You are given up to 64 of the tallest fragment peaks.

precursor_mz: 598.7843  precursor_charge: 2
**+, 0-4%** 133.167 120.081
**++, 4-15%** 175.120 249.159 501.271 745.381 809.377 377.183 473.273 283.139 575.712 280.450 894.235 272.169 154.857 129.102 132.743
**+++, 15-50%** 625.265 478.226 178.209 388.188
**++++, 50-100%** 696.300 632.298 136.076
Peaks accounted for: imm. Y at 136.076, y1 at 175.120, y3 at 377.183, b3 at 388.188, y4 at 478.226, b4 at 501.271, y5 at 625.265, y6-CH4SO at 632.298, y6 at 696.300, y7-CH4SO at 745.381, y7 at 809.377
ID: [Gln->pyro-Glu]-QLYIAM[Oxidation]TSDR
Certainty: secure, 99%
Alternatives: none found
Elemental formula: C51H81N13O18S | Calculated monoisotopic mass: 1195.5543 Da | Precursor mass error: -0.2 ppm | Bonds covered: 6 of 9 | Measured neutral mass: 1195.554 Da | Order not shown by the fragments: Q1-Y3, S8-D9

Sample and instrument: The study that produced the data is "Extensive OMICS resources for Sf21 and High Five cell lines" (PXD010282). Organisms in this study: Spodoptera frugiperda and Trichoplusia ni. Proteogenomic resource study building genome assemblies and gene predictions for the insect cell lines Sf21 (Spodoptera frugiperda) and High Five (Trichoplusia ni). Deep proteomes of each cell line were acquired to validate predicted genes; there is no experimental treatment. Peptides were generated by digestion with trypsin. Note that fragments of known charge are reported as if singly charged.